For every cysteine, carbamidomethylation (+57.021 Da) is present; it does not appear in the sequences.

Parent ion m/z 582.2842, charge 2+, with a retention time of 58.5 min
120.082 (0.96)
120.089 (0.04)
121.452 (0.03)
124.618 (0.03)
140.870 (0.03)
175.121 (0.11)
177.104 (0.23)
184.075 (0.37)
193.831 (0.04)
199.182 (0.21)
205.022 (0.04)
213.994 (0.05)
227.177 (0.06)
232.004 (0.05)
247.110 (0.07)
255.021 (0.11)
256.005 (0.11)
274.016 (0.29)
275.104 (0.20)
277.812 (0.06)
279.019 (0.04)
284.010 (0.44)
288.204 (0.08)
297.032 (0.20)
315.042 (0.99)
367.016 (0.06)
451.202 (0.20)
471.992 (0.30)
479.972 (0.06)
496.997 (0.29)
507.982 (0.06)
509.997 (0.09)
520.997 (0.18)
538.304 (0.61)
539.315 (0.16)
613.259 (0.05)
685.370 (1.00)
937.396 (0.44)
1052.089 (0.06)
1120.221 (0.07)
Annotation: y1 = 175.12, y2 = 288.20, y4 = 538.30, y5 = 685.37, b2 = 275.10, a2 = 247.11, imm(F) = 120.08
Possible identities: {"[Gln->pyro-Glu]-QYGFFSYLR": "98%"}
Formula: C58H74N12O14
Theoretical neutral mass: 1162.5447 Da
Explained intensity: 36%
Bond coverage: 5 of 8
Protein match: Structural maintenance of chromosomes protein 5 (SMC5, Q8IY18)
Residues: 559-567
Neutral mass: 1162.554 Da
Stretches of unproven order: Q1-Y2, G3-F4, S6-Y7

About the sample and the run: The specimen is from Homo sapiens. The sample was digested using trypsin. Peptides were fragmented with HCD.